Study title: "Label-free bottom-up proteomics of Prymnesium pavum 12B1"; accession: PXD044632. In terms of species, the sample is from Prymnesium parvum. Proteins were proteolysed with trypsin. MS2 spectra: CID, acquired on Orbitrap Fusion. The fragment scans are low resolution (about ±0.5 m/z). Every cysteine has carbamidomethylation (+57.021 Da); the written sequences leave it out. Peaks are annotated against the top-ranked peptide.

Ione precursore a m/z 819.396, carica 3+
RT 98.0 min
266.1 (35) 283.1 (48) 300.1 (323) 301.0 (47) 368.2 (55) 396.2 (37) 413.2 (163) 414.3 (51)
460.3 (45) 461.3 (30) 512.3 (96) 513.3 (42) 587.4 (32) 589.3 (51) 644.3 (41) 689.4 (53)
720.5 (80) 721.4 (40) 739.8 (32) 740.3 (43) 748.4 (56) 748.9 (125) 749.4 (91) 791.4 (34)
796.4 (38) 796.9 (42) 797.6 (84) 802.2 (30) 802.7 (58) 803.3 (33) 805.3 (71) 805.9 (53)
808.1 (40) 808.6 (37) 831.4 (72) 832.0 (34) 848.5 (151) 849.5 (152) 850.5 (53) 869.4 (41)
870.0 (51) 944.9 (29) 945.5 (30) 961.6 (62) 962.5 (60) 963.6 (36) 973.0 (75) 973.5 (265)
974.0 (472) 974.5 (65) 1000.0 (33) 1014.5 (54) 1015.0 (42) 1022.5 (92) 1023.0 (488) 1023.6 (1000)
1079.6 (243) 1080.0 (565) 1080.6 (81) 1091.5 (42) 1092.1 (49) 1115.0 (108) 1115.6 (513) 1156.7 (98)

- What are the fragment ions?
  m/z 283.1: b(3)-NH3
m/z 300.1: b(3)
m/z 413.2: b(4)
m/z 414.3: b(4) isotope
m/z 460.3: y(4)
m/z 512.3: b(5)
m/z 513.3: b(5) isotope
m/z 589.3: y(5)
m/z 720.5: y(6)
m/z 721.4: y(6) isotope
m/z 748.4: b(14)++
m/z 802.7: y(13)++
m/z 848.5: y(7)
m/z 961.6: y(8)
m/z 973.0: y(17)++
m/z 1022.5: y(18)++
m/z 1115.0: y(20)++

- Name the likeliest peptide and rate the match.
  NNAIVGNIGHFDNEIQMEALEK - 99%

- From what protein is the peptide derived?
  Multifunctional fusion protein (AB1Y20_019795, A0AB34JV15), residues 778 to 799; it is shared, with other genes numbering 2.